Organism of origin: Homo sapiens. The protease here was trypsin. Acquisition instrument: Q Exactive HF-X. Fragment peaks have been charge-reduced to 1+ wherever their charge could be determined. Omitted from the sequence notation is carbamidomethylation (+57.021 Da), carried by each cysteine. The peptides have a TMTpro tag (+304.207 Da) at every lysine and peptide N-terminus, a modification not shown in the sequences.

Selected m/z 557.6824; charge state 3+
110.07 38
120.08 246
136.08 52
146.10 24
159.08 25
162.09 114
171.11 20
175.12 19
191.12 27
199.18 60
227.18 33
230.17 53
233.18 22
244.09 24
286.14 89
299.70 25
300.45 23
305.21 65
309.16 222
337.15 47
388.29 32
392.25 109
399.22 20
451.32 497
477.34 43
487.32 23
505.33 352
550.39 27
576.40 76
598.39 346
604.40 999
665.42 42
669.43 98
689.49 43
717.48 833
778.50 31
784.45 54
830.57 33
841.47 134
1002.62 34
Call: SLVLIGDAFK
Confidence in the match: almost certain, 99%
Next best: nothing close
Modifications: only the fixed ones
Molecular formula: C66[13C]14H133N13[15N]4O20
Calculated monoisotopic mass: 1670.0264 Da
Mass error: -0.6 ppm
Intensity explained: 84%
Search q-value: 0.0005
Protein match: Myomesin-2 (MYOM2, P54296)
Organism: Homo sapiens
Measured neutral mass: 1670.025 Da
Termini: one end was not made by the enzyme
Residues whose order the peaks leave open: none
Ions assigned:
604.40 b3
717.48 b4
451.32 y1
505.33 b2
598.39 y2
120.08 Imm-F
841.47 y5
392.25 b1
669.43 y3
286.14 internal IGD
576.40 a3
305.21 whole tag
199.18 internal LI-CO
784.45 y4
477.34 a2
689.49 a4
1002.62 b7
830.57 b5
227.18 internal LI
299.70 y2^2
244.09 internal GDA
487.32 b2-H2O
399.22 internal LIGD
171.11 internal IG